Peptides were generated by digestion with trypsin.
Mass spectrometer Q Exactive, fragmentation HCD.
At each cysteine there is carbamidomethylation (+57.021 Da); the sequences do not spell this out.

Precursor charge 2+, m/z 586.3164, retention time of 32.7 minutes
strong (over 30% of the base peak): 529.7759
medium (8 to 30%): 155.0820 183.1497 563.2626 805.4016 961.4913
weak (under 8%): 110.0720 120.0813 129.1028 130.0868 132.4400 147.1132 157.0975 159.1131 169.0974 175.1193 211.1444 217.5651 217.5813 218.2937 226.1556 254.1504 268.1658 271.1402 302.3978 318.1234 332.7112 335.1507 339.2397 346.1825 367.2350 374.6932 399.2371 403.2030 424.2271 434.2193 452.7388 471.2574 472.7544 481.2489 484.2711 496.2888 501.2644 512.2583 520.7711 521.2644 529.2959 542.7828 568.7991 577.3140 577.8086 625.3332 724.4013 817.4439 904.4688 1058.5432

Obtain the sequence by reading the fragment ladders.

The uncharged mass of the precursor at m/z 586.3164 (2+) is 1170.618 Da.

y ions: C-terminus first, starting mass water plus a proton (19.018):
y1 175.1193: +156.1015 = R
y2 335.1507: +160.0314 = C(+57.02)
y3 434.2193: +99.0686 = V
y4 563.2626: +129.0433 = E
y 805.4016: +242.1390 = a gap consistent with E + L/I, or K + N
y 904.4688: +99.0672 = V
y 961.4913: +57.0225 = G
y 1058.5432: +97.0519 = P
From the last y ion to the whole peptide (MH+): 113.08 = L/I

Beginning at a proton (1.007), read the b ions from the N-terminus:
b2 211.1444: +210.1371 = a gap consistent with L/I + P
b3 268.1658: +57.0214 = G
b4 367.2350: +99.0692 = V

So far the sequence reads LPGV<gap 242.1390>EVCR, with masses in place of the unread parts. Any L could be I.

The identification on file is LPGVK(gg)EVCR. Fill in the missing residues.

242.1390 Da is K(gg), whose residues add up to 242.138.
Calculated mass 1170.618 Da; observed 1170.618 Da.

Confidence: 99%
Interpreted peaks: 175.1193 is y1, 335.1507 is y2, 434.2193 is y3, 563.2626 is y4, 805.4016 is y5, 403.2030 is y5 2+, 904.4688 is y6, 452.7388 is y6 2+, 961.4913 is y7, 481.2489 is y7 2+, 1058.5432 is y8, 529.7759 is y8 2+, 211.1444 is b2, 268.1658 is b3, 367.2350 is b4, 318.1234 is y2-NH3, 520.7711 is y8-H2O 2+, 521.2644 is y8-NH3 2+, 183.1497 is a2, 339.2397 is a4, 577.3140 is prec-H2O 2+, 577.8086 is prec-NH3 2+, 129.1028 is int GV-CO, 155.0820 is int PG, 157.0975 is int GV, 254.1504 is int PGV, 399.2371 is int GVK(gg), 471.2574 is int VK(gg)E, 496.2888 is int PGVK(gg), 625.3332 is int PGVK(gg)E, 724.4013 is int PGVK(gg)EV